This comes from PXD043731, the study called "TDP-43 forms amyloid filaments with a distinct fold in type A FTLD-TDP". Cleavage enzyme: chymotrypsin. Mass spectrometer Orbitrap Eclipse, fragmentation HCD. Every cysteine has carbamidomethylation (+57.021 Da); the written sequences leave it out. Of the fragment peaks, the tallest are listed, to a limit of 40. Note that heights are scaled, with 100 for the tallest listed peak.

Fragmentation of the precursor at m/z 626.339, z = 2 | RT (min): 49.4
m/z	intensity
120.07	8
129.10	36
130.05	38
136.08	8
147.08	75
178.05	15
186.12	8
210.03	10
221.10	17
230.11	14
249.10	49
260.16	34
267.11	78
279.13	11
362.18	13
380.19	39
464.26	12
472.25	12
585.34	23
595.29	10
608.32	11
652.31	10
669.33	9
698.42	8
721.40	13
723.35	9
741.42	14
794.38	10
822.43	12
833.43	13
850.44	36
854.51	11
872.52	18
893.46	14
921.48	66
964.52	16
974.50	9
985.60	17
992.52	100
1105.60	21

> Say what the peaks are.
992.52: b_11 | 147.08: y_1 | 921.48: b_10 | 130.05: y_1-NH3 | 850.44: b_9 | 260.16: y_2 | 1105.60: b_12 | 964.52: a_11 | 721.40: b_8 | 464.26: b_5 | 608.32: b_7 | 974.50: b_11-H2O

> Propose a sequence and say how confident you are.
VVGAHGSLEAALQ - 0.99

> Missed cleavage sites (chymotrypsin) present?
The sequence shows 2: after L8 and L12.

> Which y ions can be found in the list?
y1 and y2.

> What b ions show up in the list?
b5, b7, b8, b9, b10, b11 and b12.